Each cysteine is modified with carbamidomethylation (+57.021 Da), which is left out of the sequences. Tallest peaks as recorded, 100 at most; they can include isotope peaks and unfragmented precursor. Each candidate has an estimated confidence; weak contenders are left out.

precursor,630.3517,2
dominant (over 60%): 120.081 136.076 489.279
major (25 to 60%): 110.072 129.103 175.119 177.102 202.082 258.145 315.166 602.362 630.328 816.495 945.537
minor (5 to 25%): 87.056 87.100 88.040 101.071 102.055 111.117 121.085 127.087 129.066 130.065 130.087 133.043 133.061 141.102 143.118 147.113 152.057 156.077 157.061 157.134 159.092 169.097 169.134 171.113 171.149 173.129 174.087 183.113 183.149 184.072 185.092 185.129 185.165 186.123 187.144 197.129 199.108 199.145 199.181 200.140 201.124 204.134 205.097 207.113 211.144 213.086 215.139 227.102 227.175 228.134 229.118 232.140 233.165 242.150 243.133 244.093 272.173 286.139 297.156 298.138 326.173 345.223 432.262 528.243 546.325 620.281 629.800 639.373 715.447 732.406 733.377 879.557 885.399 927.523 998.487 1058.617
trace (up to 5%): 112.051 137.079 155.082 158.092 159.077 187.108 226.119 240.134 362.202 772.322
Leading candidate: NSLETLLGSIGR (prob. 99%)
Precursor mass error: +0.6 ppm; Intensity explained: 35%; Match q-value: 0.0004; From protein: COMM domain-containing protein 3 (Commd3, Q63829); Position in protein: 109-120; Measured neutral mass: 1258.689 Da
Peak labels:
489.279 y5+
945.537 y9+
602.362 y6+
816.495 y8+
202.082 b2+
175.119 y1+
315.166 b3+
258.145 int(LGS)
715.447 y7+
102.055 imm E
1058.617 y10+
297.156 b3-H2O+
927.523 y9-H2O+
174.087 a2+
87.056 a1+
232.140 y2+
184.072 b2-H2O+
298.138 b3-NH3+
345.223 y3+
158.092 y1-NH3+
240.134 int(LGS-H2O)

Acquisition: Origin (species): Mus musculus. Recorded for this sample: strain: NOD; material: pancreatic islets. The protease used was trypsin. MS used: timsTOF. Note that fragments of known charge are reported as if singly charged.